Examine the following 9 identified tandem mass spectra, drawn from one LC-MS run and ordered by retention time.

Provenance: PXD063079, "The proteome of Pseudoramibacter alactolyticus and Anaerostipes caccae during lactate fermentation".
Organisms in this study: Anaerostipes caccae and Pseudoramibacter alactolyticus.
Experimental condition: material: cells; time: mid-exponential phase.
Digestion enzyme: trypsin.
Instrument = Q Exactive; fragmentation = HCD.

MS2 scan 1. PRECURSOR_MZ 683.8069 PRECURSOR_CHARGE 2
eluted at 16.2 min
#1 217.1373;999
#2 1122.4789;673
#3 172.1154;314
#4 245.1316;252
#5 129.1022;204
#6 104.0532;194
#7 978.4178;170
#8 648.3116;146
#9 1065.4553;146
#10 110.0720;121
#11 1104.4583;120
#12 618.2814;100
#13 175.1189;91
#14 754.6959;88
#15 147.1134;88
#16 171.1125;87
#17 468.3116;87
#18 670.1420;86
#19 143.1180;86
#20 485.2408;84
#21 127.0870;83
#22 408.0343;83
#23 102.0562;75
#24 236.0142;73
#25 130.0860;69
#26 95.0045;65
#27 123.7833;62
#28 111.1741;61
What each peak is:
m/z 102.0562: Imm-E
m/z 104.0532: Imm-M
m/z 110.0720: Imm-H
m/z 129.1022: y1-H2O
m/z 130.0860: y1-NH3
m/z 143.1180: int(IG-CO)
m/z 147.1134: y1
m/z 171.1125: int(IG)
m/z 217.1373: a2
m/z 245.1316: b2
m/z 485.2408: y4
m/z 618.2814: y11^2
m/z 648.3116: y5
m/z 978.4178: y8
m/z 1065.4553: y9
m/z 1104.4583: y10-H2O
m/z 1122.4789: y10
Proposed peptide: MIGSSNEYSNHK
Certainty: 0.99
Intensity explained: 77%; Precursor neutral mass: 1365.599 Da

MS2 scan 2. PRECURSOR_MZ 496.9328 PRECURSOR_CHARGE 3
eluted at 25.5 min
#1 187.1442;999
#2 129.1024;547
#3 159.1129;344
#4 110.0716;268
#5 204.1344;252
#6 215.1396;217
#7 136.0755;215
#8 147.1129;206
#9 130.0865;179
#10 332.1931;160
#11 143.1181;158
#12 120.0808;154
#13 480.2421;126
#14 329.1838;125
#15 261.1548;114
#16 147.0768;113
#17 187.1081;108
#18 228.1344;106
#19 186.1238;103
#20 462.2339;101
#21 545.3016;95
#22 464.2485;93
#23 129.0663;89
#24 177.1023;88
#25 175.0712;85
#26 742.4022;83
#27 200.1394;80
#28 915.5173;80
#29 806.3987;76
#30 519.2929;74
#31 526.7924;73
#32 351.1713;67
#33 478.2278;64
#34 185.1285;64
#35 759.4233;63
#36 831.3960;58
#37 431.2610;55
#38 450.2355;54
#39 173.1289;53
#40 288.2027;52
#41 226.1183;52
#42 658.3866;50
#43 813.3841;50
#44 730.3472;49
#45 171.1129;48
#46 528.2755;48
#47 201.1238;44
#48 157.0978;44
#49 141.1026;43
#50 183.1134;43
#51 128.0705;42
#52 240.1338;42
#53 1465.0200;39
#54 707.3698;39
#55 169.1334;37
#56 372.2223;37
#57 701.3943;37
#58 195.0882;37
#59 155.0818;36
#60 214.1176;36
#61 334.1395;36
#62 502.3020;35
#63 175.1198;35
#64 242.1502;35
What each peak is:
m/z 110.0716: Imm-H
m/z 129.1024: y1-H2O
m/z 130.0865: y1-NH3
m/z 136.0755: Imm-Y
m/z 147.0768: a2
m/z 147.1129: y1
m/z 175.0712: b2
m/z 186.1238: y2-H2O
m/z 187.1081: y2-NH3
m/z 204.1344: y2
m/z 228.1344: int(VAG)
m/z 261.1548: y3
m/z 332.1931: y4
m/z 431.2610: y5
m/z 526.7924: y11^2
m/z 528.2755: y6-NH3
m/z 545.3016: y6
m/z 658.3866: y7
m/z 730.3472: b7
m/z 742.4022: y8-NH3
m/z 759.4233: y8
m/z 813.3841: b8-H2O
m/z 831.3960: b8
m/z 915.5173: y10
Proposed peptide: SSYVHGVTINVAGGK
Certainty: 0.99
Intensity explained: 45%; Precursor neutral mass: 1487.777 Da

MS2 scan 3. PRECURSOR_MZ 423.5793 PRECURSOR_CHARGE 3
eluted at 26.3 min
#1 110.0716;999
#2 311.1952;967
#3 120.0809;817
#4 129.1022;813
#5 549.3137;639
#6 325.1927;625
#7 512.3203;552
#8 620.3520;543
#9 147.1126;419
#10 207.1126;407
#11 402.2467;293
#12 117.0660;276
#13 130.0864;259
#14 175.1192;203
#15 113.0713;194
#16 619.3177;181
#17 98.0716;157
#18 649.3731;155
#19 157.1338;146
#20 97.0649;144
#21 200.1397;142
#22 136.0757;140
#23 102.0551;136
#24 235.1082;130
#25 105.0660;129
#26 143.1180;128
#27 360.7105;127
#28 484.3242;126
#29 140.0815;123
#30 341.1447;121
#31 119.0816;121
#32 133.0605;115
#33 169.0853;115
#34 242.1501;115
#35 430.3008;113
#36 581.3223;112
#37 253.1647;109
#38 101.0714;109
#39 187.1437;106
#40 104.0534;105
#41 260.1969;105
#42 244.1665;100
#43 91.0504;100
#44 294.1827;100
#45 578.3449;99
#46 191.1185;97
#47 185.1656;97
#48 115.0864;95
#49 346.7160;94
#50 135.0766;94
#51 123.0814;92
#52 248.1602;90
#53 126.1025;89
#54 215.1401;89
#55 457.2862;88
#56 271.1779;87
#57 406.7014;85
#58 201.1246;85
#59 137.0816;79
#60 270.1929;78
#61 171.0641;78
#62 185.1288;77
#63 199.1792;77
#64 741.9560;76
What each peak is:
m/z 102.0551: Imm-E
m/z 110.0716: Imm-H
m/z 120.0809: Imm-F
m/z 175.1192: y1
m/z 253.1647: b2-NH3
m/z 270.1929: b2
m/z 271.1779: y2-NH3
m/z 325.1927: b5^2
m/z 360.7105: b6^2
m/z 402.2467: y3
m/z 484.3242: a4
m/z 512.3203: b4
m/z 549.3137: y4
m/z 620.3520: y5
m/z 649.3731: b5
Proposed peptide: IRLEHAFNIR
Certainty: 0.99
Intensity explained: 41%; Precursor neutral mass: 1267.716 Da

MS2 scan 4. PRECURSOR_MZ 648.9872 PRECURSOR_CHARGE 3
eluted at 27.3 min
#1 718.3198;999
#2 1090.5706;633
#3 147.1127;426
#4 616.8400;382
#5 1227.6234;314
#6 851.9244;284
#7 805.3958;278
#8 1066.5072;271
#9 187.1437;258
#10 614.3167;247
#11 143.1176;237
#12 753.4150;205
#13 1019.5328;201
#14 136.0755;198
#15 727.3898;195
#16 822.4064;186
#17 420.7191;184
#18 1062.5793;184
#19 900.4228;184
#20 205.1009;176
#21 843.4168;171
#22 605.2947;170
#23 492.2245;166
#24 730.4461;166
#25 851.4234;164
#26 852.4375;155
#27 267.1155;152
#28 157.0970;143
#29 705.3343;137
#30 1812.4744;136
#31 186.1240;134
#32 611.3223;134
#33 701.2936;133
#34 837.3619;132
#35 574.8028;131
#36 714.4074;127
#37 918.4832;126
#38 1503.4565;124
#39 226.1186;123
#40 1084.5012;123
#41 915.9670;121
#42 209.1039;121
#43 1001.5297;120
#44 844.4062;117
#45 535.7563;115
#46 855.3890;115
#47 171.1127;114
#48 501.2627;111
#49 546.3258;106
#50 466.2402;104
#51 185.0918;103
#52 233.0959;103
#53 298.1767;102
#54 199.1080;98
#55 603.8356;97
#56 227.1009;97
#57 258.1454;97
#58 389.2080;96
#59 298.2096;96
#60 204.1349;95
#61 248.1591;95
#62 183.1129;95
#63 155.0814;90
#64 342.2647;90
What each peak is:
m/z 147.1127: y1
m/z 258.1454: y2-NH3
m/z 492.2245: y4
m/z 501.2627: b8-H2O^2
m/z 614.3167: b10^2
m/z 701.2936: y6-NH3
m/z 718.3198: y6
m/z 805.3958: b6
m/z 837.3619: y7-H2O
m/z 855.3890: y7
m/z 918.4832: b7
m/z 1001.5297: b8-H2O
m/z 1019.5328: b8
m/z 1062.5793: a9
m/z 1090.5706: b9
m/z 1227.6234: b10
Proposed peptide: VREFLC[Carbamidomethyl]LTAHPEGC[Carbamidomethyl]QK
Certainty: 0.90
Intensity explained: 38%; Precursor neutral mass: 1943.940 Da

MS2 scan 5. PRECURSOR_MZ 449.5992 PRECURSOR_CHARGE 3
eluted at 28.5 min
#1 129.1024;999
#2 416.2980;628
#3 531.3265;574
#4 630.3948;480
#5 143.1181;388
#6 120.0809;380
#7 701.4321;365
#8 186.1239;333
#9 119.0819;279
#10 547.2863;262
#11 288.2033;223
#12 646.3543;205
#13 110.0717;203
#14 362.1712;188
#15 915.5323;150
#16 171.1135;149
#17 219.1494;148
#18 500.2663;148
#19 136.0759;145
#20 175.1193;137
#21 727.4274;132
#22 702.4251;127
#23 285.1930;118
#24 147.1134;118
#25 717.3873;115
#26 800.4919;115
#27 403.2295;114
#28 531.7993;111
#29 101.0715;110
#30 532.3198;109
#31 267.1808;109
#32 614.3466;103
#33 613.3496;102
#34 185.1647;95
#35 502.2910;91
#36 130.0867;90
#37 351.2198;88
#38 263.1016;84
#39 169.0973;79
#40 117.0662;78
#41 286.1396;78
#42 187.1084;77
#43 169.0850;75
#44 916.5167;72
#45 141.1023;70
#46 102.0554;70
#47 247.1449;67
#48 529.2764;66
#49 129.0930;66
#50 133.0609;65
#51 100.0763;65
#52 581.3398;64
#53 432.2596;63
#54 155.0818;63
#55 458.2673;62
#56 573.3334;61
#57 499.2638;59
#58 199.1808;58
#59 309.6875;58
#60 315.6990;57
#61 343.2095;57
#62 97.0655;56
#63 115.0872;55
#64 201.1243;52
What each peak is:
m/z 120.0809: Imm-F
m/z 129.1024: y1-H2O
m/z 130.0867: y1-NH3
m/z 143.1181: int(VA-CO)
m/z 147.1134: y1
m/z 169.0973: b2-NH3
m/z 171.1135: int(VA)
m/z 186.1239: b2
m/z 219.1494: int(VF-CO)
m/z 247.1449: int(VF)
m/z 263.1016: int(FD)
m/z 267.1808: b3-H2O
m/z 285.1930: b3
m/z 286.1396: int(DVA)
m/z 315.6990: y5^2
m/z 351.2198: y6^2
m/z 362.1712: int(VFD)
m/z 416.2980: y3
m/z 432.2596: b4
m/z 458.2673: y8^2
m/z 529.2764: b5-H2O
m/z 531.3265: y4
m/z 531.7993: y9^2
m/z 547.2863: b5
m/z 581.3398: y10^2
m/z 630.3948: y5
m/z 646.3543: b6
m/z 701.4321: y6
m/z 717.3873: b7
m/z 800.4919: y7
m/z 915.5323: y8
Proposed peptide: GKVFDVAVDLRK
Certainty: 0.99
Intensity explained: 67%; Precursor neutral mass: 1345.776 Da

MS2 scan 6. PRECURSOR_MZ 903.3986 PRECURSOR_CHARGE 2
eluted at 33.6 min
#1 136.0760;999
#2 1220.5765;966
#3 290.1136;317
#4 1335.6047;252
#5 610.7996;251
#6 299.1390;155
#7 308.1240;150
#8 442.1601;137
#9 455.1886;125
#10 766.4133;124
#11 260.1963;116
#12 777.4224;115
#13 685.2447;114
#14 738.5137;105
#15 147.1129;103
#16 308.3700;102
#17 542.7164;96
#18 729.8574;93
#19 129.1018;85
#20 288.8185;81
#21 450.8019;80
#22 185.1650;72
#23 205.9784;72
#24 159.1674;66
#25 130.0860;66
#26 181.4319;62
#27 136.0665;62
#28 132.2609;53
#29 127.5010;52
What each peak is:
m/z 129.1018: y1-H2O
m/z 130.0860: y1-NH3
m/z 136.0760: Imm-Y
m/z 147.1129: y1
m/z 260.1963: y2
m/z 290.1136: b3-H2O
m/z 308.1240: b3
m/z 442.1601: int(YYD)
m/z 455.1886: int(PDNQ)
m/z 610.7996: y10^2
m/z 685.2447: int(PDNQDD)
m/z 1220.5765: y10
m/z 1335.6047: y11
Proposed peptide: GSYYDPDNQDDLYLK
Certainty: 0.90
Intensity explained: 73%; Precursor neutral mass: 1804.783 Da

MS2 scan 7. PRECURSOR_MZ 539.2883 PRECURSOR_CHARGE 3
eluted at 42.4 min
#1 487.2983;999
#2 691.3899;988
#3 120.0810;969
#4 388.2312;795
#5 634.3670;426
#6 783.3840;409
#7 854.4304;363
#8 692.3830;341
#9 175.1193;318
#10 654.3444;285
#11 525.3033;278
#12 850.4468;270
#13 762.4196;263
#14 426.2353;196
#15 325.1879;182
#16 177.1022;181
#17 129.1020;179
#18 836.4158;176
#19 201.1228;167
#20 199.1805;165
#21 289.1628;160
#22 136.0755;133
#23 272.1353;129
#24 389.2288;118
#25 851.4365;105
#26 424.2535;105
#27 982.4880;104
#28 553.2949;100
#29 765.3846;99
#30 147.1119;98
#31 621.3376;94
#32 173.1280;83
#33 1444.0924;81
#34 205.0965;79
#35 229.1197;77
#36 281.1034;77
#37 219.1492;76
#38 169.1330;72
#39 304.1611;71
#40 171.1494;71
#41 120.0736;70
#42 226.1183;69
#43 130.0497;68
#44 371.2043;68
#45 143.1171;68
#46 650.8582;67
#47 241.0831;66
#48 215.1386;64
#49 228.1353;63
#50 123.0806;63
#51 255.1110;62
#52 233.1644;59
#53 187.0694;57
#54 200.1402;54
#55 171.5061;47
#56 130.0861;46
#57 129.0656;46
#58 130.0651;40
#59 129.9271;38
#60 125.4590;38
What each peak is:
m/z 120.0810: Imm-F
m/z 129.0656: int(AG)
m/z 175.1193: y1
m/z 177.1022: int(GF-CO)
m/z 200.1402: int(VQ-CO)
m/z 201.1228: int(VE-CO)
m/z 205.0965: int(GF)
m/z 228.1353: int(VQ)
m/z 229.1197: int(VE)
m/z 272.1353: y2-NH3
m/z 289.1628: y2
m/z 325.1879: int(PVQ)
m/z 371.2043: y3-NH3
m/z 388.2312: y3
m/z 424.2535: int(PVQV)
m/z 426.2353: b4
m/z 487.2983: y4
m/z 525.3033: b5
m/z 553.2949: int(PVQVE)
m/z 634.3670: y5
m/z 654.3444: b6
m/z 691.3899: y6
m/z 762.4196: y7
m/z 765.3846: b7-H2O
m/z 783.3840: b7
m/z 836.4158: b8-H2O
m/z 854.4304: b8
m/z 982.4880: b10
Proposed peptide: TPVQVEEAAGFVVNR
Certainty: 0.98
Intensity explained: 73%; Precursor neutral mass: 1614.843 Da

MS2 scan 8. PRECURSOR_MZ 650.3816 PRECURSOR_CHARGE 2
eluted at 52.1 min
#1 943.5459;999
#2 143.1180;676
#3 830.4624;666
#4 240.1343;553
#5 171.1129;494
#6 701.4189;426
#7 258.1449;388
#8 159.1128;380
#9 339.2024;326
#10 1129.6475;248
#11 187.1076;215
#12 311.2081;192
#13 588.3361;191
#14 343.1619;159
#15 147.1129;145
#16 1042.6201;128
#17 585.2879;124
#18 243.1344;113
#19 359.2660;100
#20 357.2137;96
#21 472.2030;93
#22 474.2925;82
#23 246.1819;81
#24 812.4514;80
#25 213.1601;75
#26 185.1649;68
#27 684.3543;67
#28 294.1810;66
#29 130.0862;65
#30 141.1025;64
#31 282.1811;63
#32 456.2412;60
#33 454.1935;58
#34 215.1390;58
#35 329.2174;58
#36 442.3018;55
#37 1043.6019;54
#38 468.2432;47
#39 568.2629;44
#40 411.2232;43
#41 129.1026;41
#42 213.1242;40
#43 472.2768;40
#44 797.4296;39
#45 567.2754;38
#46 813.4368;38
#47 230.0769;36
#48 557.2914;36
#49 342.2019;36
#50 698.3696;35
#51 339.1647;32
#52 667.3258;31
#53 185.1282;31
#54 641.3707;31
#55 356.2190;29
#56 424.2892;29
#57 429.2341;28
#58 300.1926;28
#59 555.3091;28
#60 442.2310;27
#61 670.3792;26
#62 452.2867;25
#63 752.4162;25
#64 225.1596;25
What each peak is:
m/z 129.1026: y1-H2O
m/z 130.0862: y1-NH3
m/z 143.1180: a2
m/z 147.1129: y1
m/z 159.1128: int(SV-CO)
m/z 171.1129: b2
m/z 185.1649: int(VL-CO)
m/z 187.1076: int(SV)
m/z 213.1601: int(VL)
m/z 215.1390: int(LE-CO)
m/z 230.0769: int(ND)
m/z 240.1343: b3-H2O
m/z 243.1344: int(LE)
m/z 246.1819: y2
m/z 258.1449: b3
m/z 282.1811: int(LSV-H2O)
m/z 300.1926: int(LSV)
m/z 329.2174: a4
m/z 339.2024: b4-H2O
m/z 342.2019: int(VLE)
m/z 343.1619: int(LND)
m/z 356.2190: int(LEL)
m/z 357.2137: b4
m/z 359.2660: y3
m/z 429.2341: int(SVLE)
m/z 442.2310: int(NDLV)
m/z 452.2867: b5-H2O
m/z 472.2030: int(ELND)
m/z 472.2768: y8^2
m/z 474.2925: y4
m/z 588.3361: y5
m/z 641.3707: precursor-H2O^2
m/z 701.4189: y6
m/z 812.4514: y7-H2O
m/z 813.4368: y7-NH3
m/z 830.4624: y7
m/z 943.5459: y8
m/z 1042.6201: y9
m/z 1129.6475: y10
Proposed peptide: GLSVLELNDLVK
Certainty: 0.99
Intensity explained: 85%; Precursor neutral mass: 1298.749 Da

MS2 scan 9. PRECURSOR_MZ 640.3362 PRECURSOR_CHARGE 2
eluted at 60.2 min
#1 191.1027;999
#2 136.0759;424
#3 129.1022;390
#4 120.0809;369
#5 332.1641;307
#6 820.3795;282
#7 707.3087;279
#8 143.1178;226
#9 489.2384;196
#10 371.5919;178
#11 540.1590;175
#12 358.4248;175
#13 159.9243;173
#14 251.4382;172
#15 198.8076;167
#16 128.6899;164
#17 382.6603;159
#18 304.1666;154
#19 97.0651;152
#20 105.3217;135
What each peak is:
m/z 191.1027: y2
m/z 304.1666: a3
m/z 332.1641: b3
m/z 489.2384: int(LIM[Oxidation]D)
m/z 707.3087: b6
m/z 820.3795: b7
Proposed peptide: M[Oxidation]ALIM[Oxidation]DLLGVTA
Certainty: 0.90
Intensity explained: 42%; Precursor neutral mass: 1278.658 Da